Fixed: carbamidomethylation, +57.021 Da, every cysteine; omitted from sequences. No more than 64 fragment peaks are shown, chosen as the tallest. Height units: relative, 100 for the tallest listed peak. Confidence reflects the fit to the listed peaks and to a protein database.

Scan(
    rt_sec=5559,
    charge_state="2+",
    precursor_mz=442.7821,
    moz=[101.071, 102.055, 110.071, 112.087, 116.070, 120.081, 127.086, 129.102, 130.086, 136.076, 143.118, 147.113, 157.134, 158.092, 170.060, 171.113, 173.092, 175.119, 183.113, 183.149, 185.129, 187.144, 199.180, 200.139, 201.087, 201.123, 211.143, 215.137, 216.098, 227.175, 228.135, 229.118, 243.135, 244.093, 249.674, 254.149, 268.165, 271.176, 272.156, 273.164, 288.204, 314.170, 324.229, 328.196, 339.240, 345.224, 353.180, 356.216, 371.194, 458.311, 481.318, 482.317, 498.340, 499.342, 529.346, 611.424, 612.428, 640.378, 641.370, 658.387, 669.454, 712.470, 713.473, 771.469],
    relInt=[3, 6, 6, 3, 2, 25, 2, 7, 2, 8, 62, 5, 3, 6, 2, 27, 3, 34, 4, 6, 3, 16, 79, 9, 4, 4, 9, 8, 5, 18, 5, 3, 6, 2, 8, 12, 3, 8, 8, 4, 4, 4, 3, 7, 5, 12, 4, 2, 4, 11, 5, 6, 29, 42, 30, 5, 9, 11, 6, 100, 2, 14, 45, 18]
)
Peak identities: 175.12 = y1, 529.35 = y4, 658.39 = y5, 771.47 = y6, 227.18 = b2, 356.22 = b3, 158.09 = y1-NH3, 640.38 = y5-H2O, 199.18 = a2, 101.07 = immonium Q, 102.06 = immonium E, 112.09 = immonium R-NH3
What it could be:
  LIELIQR (0.40)
  LIELLQR (0.40)
The sequence fits with Ile and with Leu.

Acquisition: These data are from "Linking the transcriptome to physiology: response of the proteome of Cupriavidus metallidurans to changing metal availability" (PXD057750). The sample is from Cupriavidus metallidurans CH34. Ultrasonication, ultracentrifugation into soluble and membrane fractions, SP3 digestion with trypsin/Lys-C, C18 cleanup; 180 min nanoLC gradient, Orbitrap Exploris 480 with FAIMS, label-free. Conditions of this sample: medium: Tris-buffered mineral salt medium with sodium gluconate. Cleavage enzyme: trypsin. Acquisition: HCD on Orbitrap Exploris 480.